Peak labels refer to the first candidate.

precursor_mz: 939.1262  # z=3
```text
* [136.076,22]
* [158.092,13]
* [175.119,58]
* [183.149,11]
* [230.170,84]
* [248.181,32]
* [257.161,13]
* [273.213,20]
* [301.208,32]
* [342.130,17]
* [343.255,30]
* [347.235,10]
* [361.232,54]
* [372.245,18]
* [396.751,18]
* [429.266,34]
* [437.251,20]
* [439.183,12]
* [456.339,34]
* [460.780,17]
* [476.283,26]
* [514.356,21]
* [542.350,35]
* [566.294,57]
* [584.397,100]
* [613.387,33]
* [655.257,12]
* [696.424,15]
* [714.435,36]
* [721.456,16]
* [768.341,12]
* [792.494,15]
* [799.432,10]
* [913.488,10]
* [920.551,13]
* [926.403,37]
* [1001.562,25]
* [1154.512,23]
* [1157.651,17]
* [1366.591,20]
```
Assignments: 175.119 is y1+; 437.251 is y3+; 566.294 is y4+; 926.403 is y7+; 1154.512 is y9+; 1366.591 is y11+; 301.208 is b1+; 372.245 is b2+; 429.266 is b3+; 542.350 is b4+; 613.387 is b5+; 714.435 is b6+; 158.092 is y1-NH3+; 257.161 is y2-NH3+; 696.424 is b6-H2O+; 273.213 is a1+; 514.356 is a4+; 136.076 is imm(Y); 230.170 is intact tag
Putative IDs:
  [TMT6plex]-AAGLATM[Oxidation]ISTMRPDIDNMDEYVR | low, 55%
  [TMT6plex]-AAGLATMISTM[Oxidation]RPDIDNMDEYVR | low, 45%
The site of the modification is ambiguous.
Protein's organism: Rattus norvegicus | Observed mass: 2814.357 Da

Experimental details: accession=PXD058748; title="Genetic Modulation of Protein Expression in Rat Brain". Species sampled: Rattus norvegicus. Sample details: material: whole brain. Proteins were proteolysed with trypsin. Fragmentation: HCD; instrument: Orbitrap Fusion.